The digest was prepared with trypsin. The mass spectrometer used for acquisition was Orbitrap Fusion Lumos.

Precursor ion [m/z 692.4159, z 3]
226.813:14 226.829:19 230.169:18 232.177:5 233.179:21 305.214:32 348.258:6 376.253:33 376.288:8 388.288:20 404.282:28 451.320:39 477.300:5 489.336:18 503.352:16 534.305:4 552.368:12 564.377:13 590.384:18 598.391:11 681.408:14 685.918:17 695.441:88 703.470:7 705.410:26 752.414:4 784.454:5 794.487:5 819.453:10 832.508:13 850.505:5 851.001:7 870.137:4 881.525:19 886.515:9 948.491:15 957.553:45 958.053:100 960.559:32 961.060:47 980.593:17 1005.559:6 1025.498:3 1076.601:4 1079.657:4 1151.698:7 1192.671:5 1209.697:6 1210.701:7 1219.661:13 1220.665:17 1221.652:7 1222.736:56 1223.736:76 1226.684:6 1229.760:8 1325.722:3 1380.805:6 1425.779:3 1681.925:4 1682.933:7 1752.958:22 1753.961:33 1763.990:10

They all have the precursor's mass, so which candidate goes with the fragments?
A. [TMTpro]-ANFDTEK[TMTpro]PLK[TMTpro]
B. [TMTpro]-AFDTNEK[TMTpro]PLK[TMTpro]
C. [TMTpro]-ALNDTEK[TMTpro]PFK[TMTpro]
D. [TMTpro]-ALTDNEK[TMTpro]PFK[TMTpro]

Final answer: D, [TMTpro]-ALTDNEK[TMTpro]PFK[TMTpro].

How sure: firm, 99%
Peak identities: 451.32: y1, 598.39: y2, 695.44: y3, 564.38: y4^2, 685.92: y6^2, 850.51: y9^2, 376.25: b1, 489.34: b2, 590.38: b3, 705.41: b4, 819.45: b5, 948.49: b6, 1380.81: b7, 348.26: a1, 305.21: intact tag, 851.00: y9^2+i
Further peaks fit a co-eluting peptide: [TMTpro]-VVSIETK[TMTpro] (2+, m/z 692.44): 503.35: b2, 552.37: y2, 681.41: y3, 703.47: b4, 832.51: b5, 881.53: y5, 980.59: y6